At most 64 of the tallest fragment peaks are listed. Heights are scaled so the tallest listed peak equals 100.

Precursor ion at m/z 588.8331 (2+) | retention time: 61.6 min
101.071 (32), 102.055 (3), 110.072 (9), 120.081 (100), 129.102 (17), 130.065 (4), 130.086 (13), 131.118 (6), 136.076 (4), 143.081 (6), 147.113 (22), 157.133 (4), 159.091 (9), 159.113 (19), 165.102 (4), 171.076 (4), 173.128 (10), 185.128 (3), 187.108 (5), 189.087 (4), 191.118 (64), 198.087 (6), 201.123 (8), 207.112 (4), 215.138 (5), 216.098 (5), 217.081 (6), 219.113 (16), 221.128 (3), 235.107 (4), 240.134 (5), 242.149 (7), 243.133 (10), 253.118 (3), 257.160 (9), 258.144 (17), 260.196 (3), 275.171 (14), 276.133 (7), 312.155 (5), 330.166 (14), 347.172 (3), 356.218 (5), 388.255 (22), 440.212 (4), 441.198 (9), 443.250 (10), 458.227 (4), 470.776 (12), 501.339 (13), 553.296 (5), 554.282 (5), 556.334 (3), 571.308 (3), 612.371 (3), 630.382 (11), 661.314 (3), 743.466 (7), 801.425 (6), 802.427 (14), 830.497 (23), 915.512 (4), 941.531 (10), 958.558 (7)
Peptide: AFQSLEILQK, firm
Modifications: none; Calculated monoisotopic mass: 1175.6550 Da; Share of listed intensity explained: 76%; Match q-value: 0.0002; Protein: FI21118p1 (Dmel\CG4887, Q9VPY4); Order not fixed by the main ion series: A1-F2
Peak annotations: 120.081 immonium F; 191.118 a2; 101.071 immonium Q; 830.497 y7; 147.113 y1; 388.255 y3; 258.144 y2-NH3; 129.102 y1-H2O; 219.113 b2; 275.171 y2; 330.166 int. SLE; 501.339 y4; 130.086 y1-NH3; 470.776 y8-H2O(2+); 630.382 y5; 941.531 y8-NH3; 173.128 int. SL-CO; 243.133 int. LE; 443.250 int. SLEI; 257.160 y2-H2O; 201.123 int. SL; 242.149 int. LQ; 743.466 y6; 958.558 y8; 276.133 int. FQ; 198.087 int. QS-H2O; 312.155 int. SLE-H2O; 356.218 int. LEI; 216.098 int. QS; 215.138 int. LE-CO; 458.227 int. QSLE; 612.371 y5-H2O; 347.172 b3; 102.055 immonium E

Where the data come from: Sample from Drosophila melanogaster. Proteolysis: trypsin. Spectra from Q Exactive, fragmentation method HCD.